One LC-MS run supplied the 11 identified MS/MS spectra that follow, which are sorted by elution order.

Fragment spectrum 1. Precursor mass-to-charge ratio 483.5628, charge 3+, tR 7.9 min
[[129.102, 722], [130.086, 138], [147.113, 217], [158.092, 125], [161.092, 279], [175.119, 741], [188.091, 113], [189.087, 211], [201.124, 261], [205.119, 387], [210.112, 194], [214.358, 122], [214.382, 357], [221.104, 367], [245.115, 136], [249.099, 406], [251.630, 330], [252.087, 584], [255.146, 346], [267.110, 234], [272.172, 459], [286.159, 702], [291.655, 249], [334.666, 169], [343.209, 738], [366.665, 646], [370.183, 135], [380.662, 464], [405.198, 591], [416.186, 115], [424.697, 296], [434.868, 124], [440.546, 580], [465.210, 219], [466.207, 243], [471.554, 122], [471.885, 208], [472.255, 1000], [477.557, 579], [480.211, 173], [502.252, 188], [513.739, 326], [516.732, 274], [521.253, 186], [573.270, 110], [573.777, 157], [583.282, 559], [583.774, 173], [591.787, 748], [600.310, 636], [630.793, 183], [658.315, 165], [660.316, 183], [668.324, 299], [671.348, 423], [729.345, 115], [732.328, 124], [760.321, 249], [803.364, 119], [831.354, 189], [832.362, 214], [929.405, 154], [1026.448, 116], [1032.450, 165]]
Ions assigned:
158.092,y1-17
175.119,y1
249.099,b2-18
251.630,b4-18(2+)
255.146,y2-17
267.110,b2
272.172,y2
291.655,y5-18(2+)
343.209,y3
380.662,b6-18(2+)
405.198,b3-18
416.186,b7-18(2+)
440.546,y11(3+)
465.210,y8(2+)
472.255,y4
477.557,precursor-18(3+)
480.211,b8-18(2+)
502.252,b4-18
513.739,y9(2+)
583.282,y5-17
591.787,y10(2+)
600.310,y5
660.316,y11(2+)
671.348,y6
760.321,b6-18
831.354,b7-18
832.362,y7
929.405,y8
Call: EHRPPC[+58.0055]AQEAPR
Conf.: very likely

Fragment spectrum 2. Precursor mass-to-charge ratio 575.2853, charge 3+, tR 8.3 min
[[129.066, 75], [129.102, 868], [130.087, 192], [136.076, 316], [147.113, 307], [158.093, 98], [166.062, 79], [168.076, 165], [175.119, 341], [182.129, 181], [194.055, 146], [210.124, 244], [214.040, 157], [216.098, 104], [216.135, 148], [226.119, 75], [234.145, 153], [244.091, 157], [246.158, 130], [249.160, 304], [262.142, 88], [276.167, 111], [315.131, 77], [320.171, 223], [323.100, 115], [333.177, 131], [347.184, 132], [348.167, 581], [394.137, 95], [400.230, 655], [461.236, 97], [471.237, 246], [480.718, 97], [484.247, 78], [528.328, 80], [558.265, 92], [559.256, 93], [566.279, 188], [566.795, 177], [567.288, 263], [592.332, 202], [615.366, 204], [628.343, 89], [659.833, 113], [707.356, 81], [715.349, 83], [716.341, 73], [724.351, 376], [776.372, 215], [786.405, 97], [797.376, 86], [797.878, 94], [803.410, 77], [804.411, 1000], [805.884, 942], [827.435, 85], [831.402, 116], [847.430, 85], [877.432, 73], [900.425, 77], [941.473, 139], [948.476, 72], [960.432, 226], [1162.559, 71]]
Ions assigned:
136.076,Imm-Y
158.093,y1-17
175.119,y1
249.160,a2
400.230,y3
528.328,y4
615.366,y5
659.833,y11(2+)
715.349,y12-18(2+)
724.351,y12(2+)
776.372,y6
797.376,y13-17(2+)
797.878,y13-17(2+) iso1
805.884,y13(2+)
847.430,b7
877.432,y7
948.476,b8
1162.559,y10
Call: IYERPSTTC[+58.0055]SKPQR
Conf.: very likely

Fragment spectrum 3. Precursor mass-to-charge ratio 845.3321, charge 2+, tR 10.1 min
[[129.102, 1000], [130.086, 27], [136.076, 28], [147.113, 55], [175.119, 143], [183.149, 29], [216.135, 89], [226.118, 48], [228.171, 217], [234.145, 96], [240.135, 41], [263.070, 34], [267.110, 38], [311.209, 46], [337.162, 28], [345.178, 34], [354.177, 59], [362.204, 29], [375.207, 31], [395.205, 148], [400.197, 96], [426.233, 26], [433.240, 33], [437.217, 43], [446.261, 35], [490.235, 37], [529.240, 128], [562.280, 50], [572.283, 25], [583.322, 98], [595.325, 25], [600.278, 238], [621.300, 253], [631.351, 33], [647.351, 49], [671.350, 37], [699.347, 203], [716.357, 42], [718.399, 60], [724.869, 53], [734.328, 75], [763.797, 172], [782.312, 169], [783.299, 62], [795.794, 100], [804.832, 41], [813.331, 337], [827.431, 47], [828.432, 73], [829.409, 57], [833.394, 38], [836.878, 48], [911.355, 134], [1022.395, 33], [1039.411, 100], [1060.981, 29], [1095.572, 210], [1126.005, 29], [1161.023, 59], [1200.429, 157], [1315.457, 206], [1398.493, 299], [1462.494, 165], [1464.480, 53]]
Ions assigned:
136.076,Imm-Y
175.119,y1
228.171,b2
311.209,b3-64
375.207,b3
395.205,y3
426.233,b4-64
490.235,b4
621.300,y5
763.797,y12-64(2+)
782.312,y6
795.794,y12(2+)
813.331,precursor-64(2+)
911.355,y7
1022.395,y8-17
1039.411,y8
1200.429,y9
1315.457,y10
1398.493,y11-64
1462.494,y11
Call: VKM[+15.9949]DC[+58.0055]QEC[+58.0055]PEGYR
Conf.: very likely

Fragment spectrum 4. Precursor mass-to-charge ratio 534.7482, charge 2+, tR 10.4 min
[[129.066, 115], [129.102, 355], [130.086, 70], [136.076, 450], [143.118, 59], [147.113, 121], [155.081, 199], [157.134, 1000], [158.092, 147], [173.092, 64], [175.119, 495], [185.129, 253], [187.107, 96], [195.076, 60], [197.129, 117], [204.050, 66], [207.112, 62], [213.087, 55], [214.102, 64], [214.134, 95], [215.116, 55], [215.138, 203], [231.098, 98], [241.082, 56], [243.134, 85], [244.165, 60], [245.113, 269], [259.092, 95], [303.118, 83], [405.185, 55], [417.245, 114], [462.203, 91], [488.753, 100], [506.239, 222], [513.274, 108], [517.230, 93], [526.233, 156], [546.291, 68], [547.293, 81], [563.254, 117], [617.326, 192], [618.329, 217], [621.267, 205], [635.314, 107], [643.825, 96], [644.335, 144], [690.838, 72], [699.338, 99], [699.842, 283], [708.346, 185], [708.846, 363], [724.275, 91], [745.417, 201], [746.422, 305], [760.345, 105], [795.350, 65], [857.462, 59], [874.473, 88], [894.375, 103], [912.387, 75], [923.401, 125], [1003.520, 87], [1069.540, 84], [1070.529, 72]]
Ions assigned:
129.066,b2
136.076,Imm-Y
158.092,y1-17
175.119,y1
215.116,y2-17
245.113,y4-17(2+)
462.203,y7-17(2+)
506.239,y4
526.233,precursor-17(2+)
563.254,b5
621.267,y5
724.275,b6
760.345,y6-17
894.375,b8
923.401,y7-17
Call: GAYRDC[+58.0055]LGR
Conf.: very likely

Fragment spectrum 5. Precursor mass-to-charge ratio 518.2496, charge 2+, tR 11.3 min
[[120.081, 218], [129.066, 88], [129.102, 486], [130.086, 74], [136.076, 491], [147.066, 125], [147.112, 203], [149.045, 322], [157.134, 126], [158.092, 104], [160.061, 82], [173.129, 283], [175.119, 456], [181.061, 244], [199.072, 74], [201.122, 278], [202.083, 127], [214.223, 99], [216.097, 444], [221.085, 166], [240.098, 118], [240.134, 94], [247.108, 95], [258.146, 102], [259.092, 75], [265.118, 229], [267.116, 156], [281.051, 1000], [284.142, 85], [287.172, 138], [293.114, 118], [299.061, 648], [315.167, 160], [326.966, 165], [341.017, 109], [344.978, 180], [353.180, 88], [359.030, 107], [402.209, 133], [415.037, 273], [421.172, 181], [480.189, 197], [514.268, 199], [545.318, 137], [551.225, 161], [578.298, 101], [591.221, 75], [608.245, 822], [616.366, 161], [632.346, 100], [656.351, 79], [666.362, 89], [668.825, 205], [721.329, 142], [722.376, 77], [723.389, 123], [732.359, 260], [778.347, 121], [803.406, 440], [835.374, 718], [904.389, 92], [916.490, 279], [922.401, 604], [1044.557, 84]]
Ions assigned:
158.092,y1-17
173.129,a2
175.119,y1
201.122,b2
202.083,internal SGG
216.097,internal AGS
240.134,b3-18
258.146,b3
287.172,a4
315.167,b4
480.189,y4
551.225,y5
591.221,y6-17
608.245,y6
721.329,y7
778.347,y8
835.374,y9
904.389,y10-18
922.401,y10
Call: LSGGLGAGSC[+58.0055]R
Conf.: very likely

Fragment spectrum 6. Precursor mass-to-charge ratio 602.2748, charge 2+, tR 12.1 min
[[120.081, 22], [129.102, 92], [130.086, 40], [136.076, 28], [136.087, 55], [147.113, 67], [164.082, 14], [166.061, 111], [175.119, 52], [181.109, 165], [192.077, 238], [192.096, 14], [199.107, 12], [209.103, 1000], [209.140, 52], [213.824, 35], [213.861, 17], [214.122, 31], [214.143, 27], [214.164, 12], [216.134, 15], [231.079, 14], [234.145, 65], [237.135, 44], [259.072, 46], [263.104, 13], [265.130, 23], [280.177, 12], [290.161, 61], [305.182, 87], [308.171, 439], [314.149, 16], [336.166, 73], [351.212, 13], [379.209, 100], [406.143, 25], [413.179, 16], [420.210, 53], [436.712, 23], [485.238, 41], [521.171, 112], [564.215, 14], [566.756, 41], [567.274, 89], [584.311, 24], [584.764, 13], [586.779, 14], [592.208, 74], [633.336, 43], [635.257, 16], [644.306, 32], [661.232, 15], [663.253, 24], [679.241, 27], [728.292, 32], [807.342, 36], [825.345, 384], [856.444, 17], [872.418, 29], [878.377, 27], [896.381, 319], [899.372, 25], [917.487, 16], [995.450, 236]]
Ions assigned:
120.081,Imm-F
129.102,y1-18
130.086,y1-17
147.113,y1
181.109,a2
209.103,b2
209.140,internal HV-28
216.134,y2-18
231.079,internal PC[+58.0055]-28
234.145,y2
237.135,internal HV
259.072,internal PC[+58.0055]
263.104,internal FD
280.177,a3
290.161,b3-18
305.182,y3
308.171,b3
351.212,a4
379.209,b4
406.143,internal PC[+58.0055]F
413.179,y7(2+)
420.210,y4
521.171,internal PC[+58.0055]FD
566.756,y10(2+)
567.274,y5
592.208,internal PC[+58.0055]FDA
679.241,internal PC[+58.0055]FDAS
728.292,y6
807.342,y7-18
825.345,y7
878.377,y8-18
896.381,y8
899.372,b8
995.450,y9
Call: AHVAPC[+58.0055]FDASK
Conf.: very likely

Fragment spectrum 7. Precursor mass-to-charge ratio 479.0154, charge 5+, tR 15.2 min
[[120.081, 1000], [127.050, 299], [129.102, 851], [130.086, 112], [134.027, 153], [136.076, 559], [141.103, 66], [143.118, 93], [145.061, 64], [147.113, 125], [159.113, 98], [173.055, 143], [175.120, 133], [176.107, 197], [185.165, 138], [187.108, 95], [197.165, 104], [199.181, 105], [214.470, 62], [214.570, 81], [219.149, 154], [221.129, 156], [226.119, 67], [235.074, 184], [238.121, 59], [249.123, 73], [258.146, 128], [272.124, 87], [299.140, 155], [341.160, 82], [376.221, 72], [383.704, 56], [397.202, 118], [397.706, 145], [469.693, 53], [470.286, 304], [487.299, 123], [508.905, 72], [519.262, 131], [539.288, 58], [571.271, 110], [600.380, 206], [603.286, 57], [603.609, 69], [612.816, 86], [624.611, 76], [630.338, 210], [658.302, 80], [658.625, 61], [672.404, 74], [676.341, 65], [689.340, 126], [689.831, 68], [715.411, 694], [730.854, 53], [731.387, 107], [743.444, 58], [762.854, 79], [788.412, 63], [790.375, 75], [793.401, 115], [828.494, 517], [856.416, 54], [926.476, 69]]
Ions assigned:
120.081,Imm-F
129.102,y1-18
130.086,y1-17
136.076,Imm-Y
145.061,a2
147.113,y1
173.055,b2
226.119,y5(3+)
258.146,y2-17
272.124,b3
376.221,y3
508.905,y12(3+)
539.288,y4
624.611,y15(3+)
676.341,y5
689.340,y11(2+)
730.854,y12-64(2+)
762.854,y12(2+)
790.375,y6
Call: GDVFTC[+58.0055]SVM[+15.9949]HEALHNHYTQK
Conf.: very likely
Probably mixed in: KLDIQALR, 2+, precursor 478.80. Ions: y1 175.120, y4 487.299, y5 600.380, y6 715.411, y7 828.494

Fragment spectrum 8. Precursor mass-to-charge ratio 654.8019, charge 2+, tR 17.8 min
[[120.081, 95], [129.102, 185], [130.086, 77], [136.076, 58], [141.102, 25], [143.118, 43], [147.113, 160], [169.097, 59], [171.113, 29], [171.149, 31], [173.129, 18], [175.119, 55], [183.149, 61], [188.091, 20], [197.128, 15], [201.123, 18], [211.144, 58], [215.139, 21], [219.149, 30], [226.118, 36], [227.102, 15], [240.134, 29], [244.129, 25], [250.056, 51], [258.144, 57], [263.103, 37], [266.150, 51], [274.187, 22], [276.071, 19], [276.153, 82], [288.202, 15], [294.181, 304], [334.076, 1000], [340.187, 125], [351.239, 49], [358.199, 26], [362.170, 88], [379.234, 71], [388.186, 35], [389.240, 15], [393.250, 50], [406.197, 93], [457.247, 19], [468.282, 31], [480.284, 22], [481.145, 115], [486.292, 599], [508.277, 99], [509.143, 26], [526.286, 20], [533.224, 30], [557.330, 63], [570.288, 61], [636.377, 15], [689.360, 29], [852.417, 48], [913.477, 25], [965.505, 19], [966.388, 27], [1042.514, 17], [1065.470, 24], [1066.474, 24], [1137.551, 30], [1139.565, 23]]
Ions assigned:
120.081,Imm-F
129.102,y1-18
130.086,y1-17
136.076,Imm-Y
147.113,y1
226.118,b2-18
227.102,b2-17
244.129,b2
294.181,y2
1065.470,y8
1066.474,y8 iso1
Call: DKVNC[+58.0055]SFYFK
Conf.: very likely

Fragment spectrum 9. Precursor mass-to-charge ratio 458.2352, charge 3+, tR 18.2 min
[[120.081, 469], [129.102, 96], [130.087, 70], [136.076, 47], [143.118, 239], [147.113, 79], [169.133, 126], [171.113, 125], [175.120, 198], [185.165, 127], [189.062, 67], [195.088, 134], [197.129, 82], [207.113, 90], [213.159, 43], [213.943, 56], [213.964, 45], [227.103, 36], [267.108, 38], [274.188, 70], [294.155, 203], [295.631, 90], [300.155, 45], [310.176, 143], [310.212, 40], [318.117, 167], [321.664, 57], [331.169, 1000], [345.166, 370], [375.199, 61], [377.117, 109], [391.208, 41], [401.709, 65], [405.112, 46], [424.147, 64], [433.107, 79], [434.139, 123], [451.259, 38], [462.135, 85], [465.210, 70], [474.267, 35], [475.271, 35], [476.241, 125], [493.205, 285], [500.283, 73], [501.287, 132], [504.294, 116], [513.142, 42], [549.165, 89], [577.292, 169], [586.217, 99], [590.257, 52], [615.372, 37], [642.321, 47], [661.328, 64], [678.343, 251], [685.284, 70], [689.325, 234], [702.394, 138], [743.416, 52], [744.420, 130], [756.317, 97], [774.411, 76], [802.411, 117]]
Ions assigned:
129.102,y1-18
130.087,y1-17
136.076,Imm-Y
147.113,y1
195.088,b2
294.155,b3
310.176,y2
391.208,b4
504.294,b5
586.217,y4
685.284,y5
756.317,y6
Call: GHVPLIAVC[+58.0055]DYK
Conf.: very likely

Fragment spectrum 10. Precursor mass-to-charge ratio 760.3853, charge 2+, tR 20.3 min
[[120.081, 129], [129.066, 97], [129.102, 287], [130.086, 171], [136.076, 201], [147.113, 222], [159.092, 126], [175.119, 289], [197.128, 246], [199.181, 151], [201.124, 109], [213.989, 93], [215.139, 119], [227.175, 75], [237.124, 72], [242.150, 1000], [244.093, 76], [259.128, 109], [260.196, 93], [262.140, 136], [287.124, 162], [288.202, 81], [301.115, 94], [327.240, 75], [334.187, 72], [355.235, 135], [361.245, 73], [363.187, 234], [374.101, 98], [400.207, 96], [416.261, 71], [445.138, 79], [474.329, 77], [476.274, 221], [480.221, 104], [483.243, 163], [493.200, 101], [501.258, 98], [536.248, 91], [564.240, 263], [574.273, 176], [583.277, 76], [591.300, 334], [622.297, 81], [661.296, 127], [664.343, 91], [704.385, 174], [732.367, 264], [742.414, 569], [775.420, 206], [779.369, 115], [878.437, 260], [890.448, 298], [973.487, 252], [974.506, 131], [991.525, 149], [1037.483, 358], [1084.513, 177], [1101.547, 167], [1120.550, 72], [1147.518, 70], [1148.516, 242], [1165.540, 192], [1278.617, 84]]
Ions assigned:
129.066,b2
129.102,y1-18
130.086,y1-17
147.113,y1
197.128,internal LT-18
199.181,internal LL-28
215.139,internal LT
227.175,internal LL
242.150,b3
262.140,y2
327.240,a4
355.235,b4
363.187,y3
476.274,y4
574.273,y5-17
583.277,y10(2+)
591.300,y5
704.385,y6
775.420,y7
890.448,y8
973.487,y9-64
1037.483,y9
1101.547,y10-64
1147.518,y10-18
1148.516,y10-17
1165.540,y10
1278.617,y11
Call: GALLQM[+15.9949]DAIDLTDK
Conf.: near certain

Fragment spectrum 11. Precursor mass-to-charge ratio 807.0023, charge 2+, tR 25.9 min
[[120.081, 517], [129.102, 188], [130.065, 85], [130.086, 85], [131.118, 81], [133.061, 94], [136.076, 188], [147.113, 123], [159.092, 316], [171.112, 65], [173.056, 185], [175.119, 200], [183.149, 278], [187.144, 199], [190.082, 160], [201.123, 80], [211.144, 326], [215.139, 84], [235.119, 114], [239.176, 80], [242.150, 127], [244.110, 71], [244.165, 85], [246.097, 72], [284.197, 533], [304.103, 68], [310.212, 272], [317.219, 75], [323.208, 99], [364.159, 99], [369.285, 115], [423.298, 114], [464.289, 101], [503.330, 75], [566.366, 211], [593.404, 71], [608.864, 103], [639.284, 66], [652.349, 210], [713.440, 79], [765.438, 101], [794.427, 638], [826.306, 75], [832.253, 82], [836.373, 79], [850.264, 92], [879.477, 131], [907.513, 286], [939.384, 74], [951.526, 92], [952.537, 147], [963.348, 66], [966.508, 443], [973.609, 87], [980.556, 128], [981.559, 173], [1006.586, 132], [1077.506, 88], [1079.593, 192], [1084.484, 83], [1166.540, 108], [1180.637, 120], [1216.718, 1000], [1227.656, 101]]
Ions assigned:
171.112,b2
175.119,y1
284.197,b3
310.212,internal PLV
423.298,internal IPLV
608.864,y11(2+)
713.440,y13-17(2+)
794.427,y7
907.513,y8
1006.586,y9
1216.718,y11
Call: LGIIPLVLPLGSHQR
Conf.: near certain

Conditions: Source species: Mus musculus. BMDMs primed with LPS (500 ng/mL, 4 h) then ATP (5 mM, 20 min); lysates immunoprecipitated with anti-ASC antibody; LC-MS/MS on Q Exactive HF. The sample: material: bone marrow-derived macrophages; genotype: wild type; treatment: LPS plus ATP; dose: LPS 500 ng/mL, ATP 5 mM; extract: anti-ASC immunoprecipitation. The protein sample was treated with trypsin for digestion. Instrument: Q Exactive HF, HCD.